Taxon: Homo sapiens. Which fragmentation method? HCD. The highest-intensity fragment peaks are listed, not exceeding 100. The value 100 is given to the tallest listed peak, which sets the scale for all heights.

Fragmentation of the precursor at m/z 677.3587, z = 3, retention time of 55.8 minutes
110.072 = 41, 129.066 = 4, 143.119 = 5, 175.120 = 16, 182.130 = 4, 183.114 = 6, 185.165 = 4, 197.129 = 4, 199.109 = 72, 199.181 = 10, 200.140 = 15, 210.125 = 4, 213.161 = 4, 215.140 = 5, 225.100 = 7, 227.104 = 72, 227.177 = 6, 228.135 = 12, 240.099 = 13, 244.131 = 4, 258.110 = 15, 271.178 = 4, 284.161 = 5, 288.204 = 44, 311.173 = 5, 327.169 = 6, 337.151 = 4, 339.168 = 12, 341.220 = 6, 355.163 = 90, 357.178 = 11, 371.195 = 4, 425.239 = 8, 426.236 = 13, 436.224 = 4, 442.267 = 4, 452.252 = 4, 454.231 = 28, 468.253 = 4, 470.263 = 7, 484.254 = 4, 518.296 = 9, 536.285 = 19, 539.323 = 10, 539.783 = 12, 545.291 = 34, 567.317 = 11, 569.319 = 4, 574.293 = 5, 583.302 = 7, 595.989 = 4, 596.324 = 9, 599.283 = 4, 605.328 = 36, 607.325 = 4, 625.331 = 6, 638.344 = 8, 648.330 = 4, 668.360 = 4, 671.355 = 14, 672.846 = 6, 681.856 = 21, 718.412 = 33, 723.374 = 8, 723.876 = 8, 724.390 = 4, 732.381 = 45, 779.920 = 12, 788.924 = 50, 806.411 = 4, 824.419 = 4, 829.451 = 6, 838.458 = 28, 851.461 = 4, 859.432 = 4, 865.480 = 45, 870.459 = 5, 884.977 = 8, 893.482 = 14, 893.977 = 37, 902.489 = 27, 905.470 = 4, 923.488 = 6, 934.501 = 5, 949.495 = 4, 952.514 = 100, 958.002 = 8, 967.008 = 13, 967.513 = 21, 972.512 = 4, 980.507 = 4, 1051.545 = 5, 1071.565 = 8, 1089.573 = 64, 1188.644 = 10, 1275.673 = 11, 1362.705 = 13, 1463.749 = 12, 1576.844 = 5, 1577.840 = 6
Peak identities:
mz,ion
175.120,y1+
288.204,y2+
518.296,y4+
605.328,y5+
718.412,y6+
865.480,y7+
952.514,y8+
1089.573,y9+
545.291,y9++
1188.644,y10+
1275.673,y11+
638.344,y11++
1362.705,y12+
681.856,y12++
1463.749,y13+
732.381,y13++
1576.844,y14+
788.924,y14++
838.458,y15++
902.489,y16++
967.008,y17++
227.104,b2+
355.163,b3+
454.231,b4+
567.317,b5+
668.360,b6+
539.783,b10++
583.302,b11++
271.178,y2-NH3+
934.501,y8-H2O+
1071.565,y9-H2O+
536.285,y9-H2O++
672.846,y12-H2O++
723.374,y13-H2O++
779.920,y14-H2O++
829.451,y15-H2O++
893.482,y16-H2O++
893.977,y16-NH3++
958.002,y17-H2O++
337.151,b3-H2O+
436.224,b4-H2O+
824.419,b8-H2O+
923.488,b9-H2O+
574.293,b11-H2O++
199.109,a2+
327.169,a3+
426.236,a4+
539.323,a5+
671.355,parent-H2O+++
185.165,int(VL-CO)
197.129,int(LT-H2O)
200.140,int(QV-CO)
213.161,int(VL)
215.140,int(LT)
225.100,int(HS)
228.135,int(QV)
240.099,int(EQ-H2O)
258.110,int(EQ)
339.168,int(EQV-H2O)
341.220,int(QVL)
357.178,int(EQV)
442.267,int(QVLT)
470.263,int(EQVL)
110.072,immonium H
723.876,y13-H2O++ isotope
967.513,y17++ isotope
1577.840,y14+ isotope
Sequence: PEQVLTSSVHSFLSTELR
ID confidence: secure, 99%
Competing matches: none close
Modified residues: none
Matched intensity: 89%
Taxon: Homo sapiens
Neutral mass: 2029.054 Da
Order not fixed by the main ion series: T15-E16